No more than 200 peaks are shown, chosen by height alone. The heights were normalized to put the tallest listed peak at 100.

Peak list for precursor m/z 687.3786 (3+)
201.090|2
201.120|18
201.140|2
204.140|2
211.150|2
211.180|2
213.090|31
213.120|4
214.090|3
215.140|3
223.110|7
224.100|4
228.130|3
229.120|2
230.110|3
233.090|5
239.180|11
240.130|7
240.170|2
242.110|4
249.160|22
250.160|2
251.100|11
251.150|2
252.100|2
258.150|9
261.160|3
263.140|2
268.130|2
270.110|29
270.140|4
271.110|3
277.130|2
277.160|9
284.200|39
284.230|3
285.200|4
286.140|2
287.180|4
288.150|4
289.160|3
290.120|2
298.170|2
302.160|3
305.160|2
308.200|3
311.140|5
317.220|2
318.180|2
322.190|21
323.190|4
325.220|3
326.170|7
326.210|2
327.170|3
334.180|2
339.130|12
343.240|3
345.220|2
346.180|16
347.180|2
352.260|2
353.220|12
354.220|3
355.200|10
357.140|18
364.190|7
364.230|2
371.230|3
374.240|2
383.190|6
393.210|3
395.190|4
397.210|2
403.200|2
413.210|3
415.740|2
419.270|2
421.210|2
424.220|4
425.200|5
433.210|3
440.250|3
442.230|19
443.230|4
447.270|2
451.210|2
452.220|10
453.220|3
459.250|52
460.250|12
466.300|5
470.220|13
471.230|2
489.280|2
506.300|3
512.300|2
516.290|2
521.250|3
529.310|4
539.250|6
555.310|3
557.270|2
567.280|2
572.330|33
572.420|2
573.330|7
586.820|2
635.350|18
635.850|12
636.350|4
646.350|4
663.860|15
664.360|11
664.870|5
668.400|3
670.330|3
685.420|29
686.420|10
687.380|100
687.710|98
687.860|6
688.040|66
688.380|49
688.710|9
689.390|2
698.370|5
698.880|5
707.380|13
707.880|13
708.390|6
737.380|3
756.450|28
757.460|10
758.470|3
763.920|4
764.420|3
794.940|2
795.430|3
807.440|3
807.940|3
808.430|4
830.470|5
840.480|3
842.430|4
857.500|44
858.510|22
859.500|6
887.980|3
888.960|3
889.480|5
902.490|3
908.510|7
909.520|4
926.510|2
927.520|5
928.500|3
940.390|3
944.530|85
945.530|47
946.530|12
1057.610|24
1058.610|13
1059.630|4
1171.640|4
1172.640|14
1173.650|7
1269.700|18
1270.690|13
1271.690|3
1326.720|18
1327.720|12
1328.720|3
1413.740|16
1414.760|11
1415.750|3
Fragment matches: y2 +FR = 322.190 | y3 +H = 459.250 | y4 +I = 572.330 | y5 +L = 685.420 | y6 +A = 756.450 | y7 +T = 857.500 | y8 +S = 944.530 | y9 +L = 1057.610 | y9++ = 529.310 | y10 +D = 1172.640 | y10++ = 586.820 | y11 +P = 1269.700 | y11++ = 635.350 | y12 +G = 1326.720 | y12++ = 663.860 | y13 +S = 1413.740 | y13++ = 707.380 | y14++ +L = 763.920 | y15++ +S = 807.440 | y16++ +Y = 888.960 | b3 +GLL = 284.200 | y2-NH3 = 305.160 | y4-NH3 = 555.310 | y5-NH3 = 668.400 | y7-NH3 = 840.480 | y8-H2O = 926.510 | y8-NH3 = 927.520 | y13-H2O++ = 698.370 | b5-H2O = 516.290 | parent+++ = 687.380 | int DL = 229.120 | int IH = 251.150 | int GPD = 270.110 | int PDL = 326.170 | int LSGP = 355.200 | int SGPD = 357.140 | int GPDL = 383.190 | y2 isotope = 323.190 | int PDL isotope = 327.170 | y3 isotope = 460.250 | y4 isotope = 573.330 | y11++ isotope = 635.850 | y11++ 2nd isotope = 636.350 | y12++ isotope = 664.360 | y5 isotope = 686.420 | parent+++ isotope = 687.710 | parent+++ 2nd isotope = 688.040 | parent+++ 3rd isotope = 688.380 | y13++ isotope = 707.880 | y6 isotope = 757.460 | y6 2nd isotope = 758.470 | y14++ isotope = 764.420 | y15++ isotope = 807.940 | y7 isotope = 858.510 | y8 isotope = 945.530 | y8 2nd isotope = 946.530 | y9 isotope = 1058.610 | y10 isotope = 1173.650 | y12 isotope = 1327.720 | y12 2nd isotope = 1328.720
Proposed sequence: GLLYSLSGPDLSTALIHFR
Assignment confidence: 99%
PTMs: none; Calculated monoisotopic mass: 2059.1102 Da; Matched intensity: 67%; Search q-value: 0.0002; Protein match: Microsomal glutathione S-transferase 1 (Mgst1, P08011); Protein positions: 90-108; Protein's organism: Rattus norvegicus; Peptide ends: one end was not made by the enzyme; Residues the ladder does not order: G1-L3, F18-R19

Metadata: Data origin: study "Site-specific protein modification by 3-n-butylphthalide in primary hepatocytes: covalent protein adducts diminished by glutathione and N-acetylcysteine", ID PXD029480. Species: Rattus norvegicus. The sample was digested using trypsin. Instrument = Q Exactive HF-X.